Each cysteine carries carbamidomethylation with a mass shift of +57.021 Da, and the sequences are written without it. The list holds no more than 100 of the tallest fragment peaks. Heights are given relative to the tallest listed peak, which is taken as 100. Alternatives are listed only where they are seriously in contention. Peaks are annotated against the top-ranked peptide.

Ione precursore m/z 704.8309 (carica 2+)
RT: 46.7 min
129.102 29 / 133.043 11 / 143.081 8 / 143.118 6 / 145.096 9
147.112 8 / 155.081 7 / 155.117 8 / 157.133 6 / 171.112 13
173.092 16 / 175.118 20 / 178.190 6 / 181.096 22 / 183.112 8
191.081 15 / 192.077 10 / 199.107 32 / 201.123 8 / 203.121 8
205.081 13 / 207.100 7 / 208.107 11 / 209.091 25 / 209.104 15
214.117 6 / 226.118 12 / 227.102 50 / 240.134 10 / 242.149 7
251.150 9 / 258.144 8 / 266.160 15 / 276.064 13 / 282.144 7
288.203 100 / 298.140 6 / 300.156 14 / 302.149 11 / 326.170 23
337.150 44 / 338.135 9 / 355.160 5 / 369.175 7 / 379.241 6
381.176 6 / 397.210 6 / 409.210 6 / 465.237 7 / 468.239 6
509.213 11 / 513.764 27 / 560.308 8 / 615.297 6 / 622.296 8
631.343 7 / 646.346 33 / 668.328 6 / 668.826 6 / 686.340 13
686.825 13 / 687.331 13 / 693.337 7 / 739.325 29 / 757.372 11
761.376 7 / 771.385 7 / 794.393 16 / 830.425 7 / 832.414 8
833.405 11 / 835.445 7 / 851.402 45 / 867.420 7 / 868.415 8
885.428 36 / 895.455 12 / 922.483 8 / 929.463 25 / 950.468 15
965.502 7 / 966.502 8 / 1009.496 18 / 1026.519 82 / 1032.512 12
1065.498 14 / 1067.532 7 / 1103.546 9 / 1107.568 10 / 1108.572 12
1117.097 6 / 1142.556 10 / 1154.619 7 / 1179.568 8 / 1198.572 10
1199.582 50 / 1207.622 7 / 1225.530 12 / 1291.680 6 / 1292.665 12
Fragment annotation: y2 = 205.081; b2 = 258.144; b5 = 615.297; b6 = 686.340; b7 = 757.372; b8 = 885.428; b9 = 1032.512; b10 = 1103.546; b2-H2O = 240.134; b6-H2O = 668.328; b8-H2O = 867.420; b8-NH3 = 868.415
Best candidate: KEIEDAAQFATAD
Probability correct: 0.90
Monoisotopic mass: 1407.6518 Da
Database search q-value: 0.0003
Source protein: Pyruvate dehydrogenase E1 component subunit alpha, somatic form, mitochondrial (PDHA1, P08559)
Position in protein: 344-356
Cleavage: one end was not made by the enzyme
Stretches of unproven order: K1-E2, I3-D5, A12-D13

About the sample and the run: Source species: Homo sapiens. The sample: material: retinal pigment epithelium, organelle-enriched fraction; clinical group: early AMD (Minnesota Grading System stage 2). Enzyme: trypsin. Run on Orbitrap Fusion Lumos.